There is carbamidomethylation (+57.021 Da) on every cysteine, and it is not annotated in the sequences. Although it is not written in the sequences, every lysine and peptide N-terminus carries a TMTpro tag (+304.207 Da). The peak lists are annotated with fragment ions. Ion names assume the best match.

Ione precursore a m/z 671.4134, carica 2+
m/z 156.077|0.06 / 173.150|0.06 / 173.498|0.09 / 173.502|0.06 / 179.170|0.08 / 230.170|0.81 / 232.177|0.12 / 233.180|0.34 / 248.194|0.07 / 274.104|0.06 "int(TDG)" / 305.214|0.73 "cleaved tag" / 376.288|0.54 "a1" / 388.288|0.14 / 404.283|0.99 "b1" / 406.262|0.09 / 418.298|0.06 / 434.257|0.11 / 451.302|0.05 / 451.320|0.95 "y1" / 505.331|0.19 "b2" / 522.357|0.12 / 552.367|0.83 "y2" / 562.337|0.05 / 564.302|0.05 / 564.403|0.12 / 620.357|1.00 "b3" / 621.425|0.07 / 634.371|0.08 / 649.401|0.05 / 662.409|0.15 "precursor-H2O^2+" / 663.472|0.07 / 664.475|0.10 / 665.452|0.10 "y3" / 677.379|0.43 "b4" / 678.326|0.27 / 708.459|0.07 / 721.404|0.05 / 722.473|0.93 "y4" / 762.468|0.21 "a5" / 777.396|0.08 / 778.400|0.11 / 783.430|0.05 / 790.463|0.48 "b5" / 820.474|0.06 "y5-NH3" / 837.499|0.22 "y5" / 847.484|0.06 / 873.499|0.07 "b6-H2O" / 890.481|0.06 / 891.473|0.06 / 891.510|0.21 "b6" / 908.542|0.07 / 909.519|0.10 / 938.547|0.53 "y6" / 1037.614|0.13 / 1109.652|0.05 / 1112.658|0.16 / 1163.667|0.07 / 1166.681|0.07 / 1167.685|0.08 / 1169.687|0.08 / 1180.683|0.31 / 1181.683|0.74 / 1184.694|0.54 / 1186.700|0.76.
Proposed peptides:
1. VTDGITK - secure
Modifications: only the fixed ones; Elemental formula: C47[13C]14H106N10[15N]4O18; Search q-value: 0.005; Protein's organism: Rattus norvegicus; Measured neutral mass: 1340.812 Da; Residues the ladder does not order: none

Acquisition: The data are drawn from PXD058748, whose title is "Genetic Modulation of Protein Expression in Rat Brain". This one is from Rattus norvegicus. Sample details: material: whole brain. The sample was digested using trypsin. Acquired on Orbitrap Fusion with HCD.